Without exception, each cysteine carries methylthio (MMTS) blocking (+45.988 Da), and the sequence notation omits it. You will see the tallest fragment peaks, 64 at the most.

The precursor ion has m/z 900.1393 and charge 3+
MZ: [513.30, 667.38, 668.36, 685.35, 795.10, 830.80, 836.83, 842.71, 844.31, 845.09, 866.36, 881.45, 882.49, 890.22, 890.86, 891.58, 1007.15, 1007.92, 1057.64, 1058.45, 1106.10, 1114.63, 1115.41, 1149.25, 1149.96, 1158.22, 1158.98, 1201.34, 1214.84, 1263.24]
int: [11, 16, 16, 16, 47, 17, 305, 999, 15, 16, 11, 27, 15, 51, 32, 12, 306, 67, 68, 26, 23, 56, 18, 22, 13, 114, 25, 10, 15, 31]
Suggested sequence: TAPISNTPEVVPSSVFGNAKPVDTAAK at M+1
Confidence: very likely
Calculated monoisotopic mass: 2696.4021 Da; Explained intensity: 81%; From protein: RRM domain-containing protein (BEMITA_LOCUS13584, A0A9P0AN30); Taxon: Bemisia tabaci; Observed mass: 2697.396 Da (M+1 peak); Order not fixed by the main ion series: T1-A2, P3-I4, P8-V11, P12-K27
Matched peaks:
- 842.71: b17++ or y25+++
- 1007.15: y20++
- 836.83: y25-H2O+++ or y25-NH3+++
- 1158.22: y23++
- 1057.64: y21++
- 1114.63: y22++
- 795.10: y16++
- 1263.24: y25++
- 1149.25: y23-H2O++

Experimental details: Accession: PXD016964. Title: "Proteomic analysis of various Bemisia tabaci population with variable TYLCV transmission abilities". The analysed material came from Bemisia tabaci. Proteolytic enzyme: trypsin. Spectrometer: LTQ Orbitrap Velos. MS2 resolution: low (0.5 m/z tolerance).